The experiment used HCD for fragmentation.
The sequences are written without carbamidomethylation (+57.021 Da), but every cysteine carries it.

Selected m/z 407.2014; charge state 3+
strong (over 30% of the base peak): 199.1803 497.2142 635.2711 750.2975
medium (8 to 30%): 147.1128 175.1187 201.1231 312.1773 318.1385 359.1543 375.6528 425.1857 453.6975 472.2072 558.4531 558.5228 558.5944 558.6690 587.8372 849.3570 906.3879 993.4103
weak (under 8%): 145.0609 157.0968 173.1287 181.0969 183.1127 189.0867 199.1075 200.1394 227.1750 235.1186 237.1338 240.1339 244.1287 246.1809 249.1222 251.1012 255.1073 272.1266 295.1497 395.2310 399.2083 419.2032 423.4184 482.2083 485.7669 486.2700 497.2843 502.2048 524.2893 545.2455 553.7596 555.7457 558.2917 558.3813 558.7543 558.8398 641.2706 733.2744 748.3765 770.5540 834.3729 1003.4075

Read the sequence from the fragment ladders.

The neutral mass of the precursor (m/z 407.2014, 3+) is 1218.582 Da.

The y-ion series, read from the C-terminus, with a start of 19.018 (water plus a proton):
y1 175.1187: +156.1009 = R
y2 312.1773: +137.0586 = H
y3 472.2072: +160.0299 = C(+57.02)
y4 635.2711: +163.0639 = Y
y5 750.2975: +115.0264 = D
y ion 906.3879: +156.0904 = a mass that would fit R, or G + V
y ion 993.4103: +87.0224 = S
Intact peptide (MH+) less the final y ion: 226.18 = a mass that would fit L/I + L/I

Partial sequence: [gap 226.18]S[gap 156.0904]DYCHR.

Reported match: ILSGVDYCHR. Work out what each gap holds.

IL accounts for the 226.18 gap (calc. 226.168).
GV accounts for the 156.0904 gap (calc. 156.090).
Whole peptide: calculated 1218.582 Da, measured 1218.582.

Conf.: 0.99
Labelled peaks:
750.2975 y5
635.2711 y4
199.1803 a2
497.2142 y8(2+)
472.2072 y3
175.1187 y1
906.3879 y7
453.6975 y7(2+)
993.4103 y8
312.1773 y2
375.6528 y5(2+)
201.1231 int. LS
425.1857 y6(2+)
359.1543 int. SGVD
318.1385 y4(2+)
244.1287 int. SGV
157.0968 int. GV
173.1287 int. LS-CO
145.0609 int. SG
183.1127 int. LS-H2O
227.1750 b2
733.2744 y5-NH3
553.7596 y9(2+)
295.1497 y2-NH3
545.2455 y9-NH3(2+)